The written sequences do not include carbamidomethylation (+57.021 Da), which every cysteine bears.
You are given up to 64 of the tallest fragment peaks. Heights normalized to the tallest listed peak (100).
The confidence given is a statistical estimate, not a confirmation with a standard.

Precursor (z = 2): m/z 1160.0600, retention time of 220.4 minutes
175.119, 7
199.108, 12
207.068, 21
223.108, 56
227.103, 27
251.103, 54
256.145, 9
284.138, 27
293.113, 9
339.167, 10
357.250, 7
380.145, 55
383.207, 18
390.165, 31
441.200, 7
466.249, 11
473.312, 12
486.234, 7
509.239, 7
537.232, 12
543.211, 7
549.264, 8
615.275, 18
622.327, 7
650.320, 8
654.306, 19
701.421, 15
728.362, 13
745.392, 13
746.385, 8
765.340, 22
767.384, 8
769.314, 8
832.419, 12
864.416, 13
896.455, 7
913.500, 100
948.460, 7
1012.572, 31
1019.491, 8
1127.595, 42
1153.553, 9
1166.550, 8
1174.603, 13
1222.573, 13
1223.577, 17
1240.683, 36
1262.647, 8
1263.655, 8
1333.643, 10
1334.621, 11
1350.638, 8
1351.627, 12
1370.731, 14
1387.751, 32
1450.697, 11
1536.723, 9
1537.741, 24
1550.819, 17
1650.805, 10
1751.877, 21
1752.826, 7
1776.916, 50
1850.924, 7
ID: SYEYPEYFLDVPDLDNVIK
Confidence: almost certain
Other possibilities: -
Modified residues: none; Elemental formula: C109H155N21O35; Monoisotopic mass: 2318.0994 Da; Share of listed intensity explained: 55%; Backbone bonds with an ion: 11 of 18; Source protein: Very-long-chain 3-oxoacyl-CoA reductase (HSD17B12, Q53GQ0); Order not shown by the fragments: S1-Y2, P5-E6, P12-D13, L14-D15, N16-K19
Peak annotations: [(473.312, "y4"), (701.421, "y6"), (913.500, "y8"), (1012.572, "y9"), (1127.595, "y10"), (1240.683, "y11"), (1387.751, "y12"), (1550.819, "y13"), (1776.916, "y15"), (251.103, "b2"), (380.145, "b3"), (543.211, "b4"), (769.314, "b6"), (1370.731, "y12-NH3"), (223.108, "a2"), (199.108, "internal PE-CO"), (227.103, "internal PE"), (293.113, "internal YE"), (390.165, "internal EYP"), (441.200, "internal PDLD"), (650.320, "internal PEYFL")]

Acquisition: In terms of species, the sample is from Homo sapiens. The sample: strain: OVISE; material: cultured cells; genotype: ARID1A mutant with tet-inducible wild-type ARID1A; treatment: vehicle (DMSO); time: 96 h; medium: RPMI 1640 with 10% fetal calf serum. Ion dissociation was performed by HCD.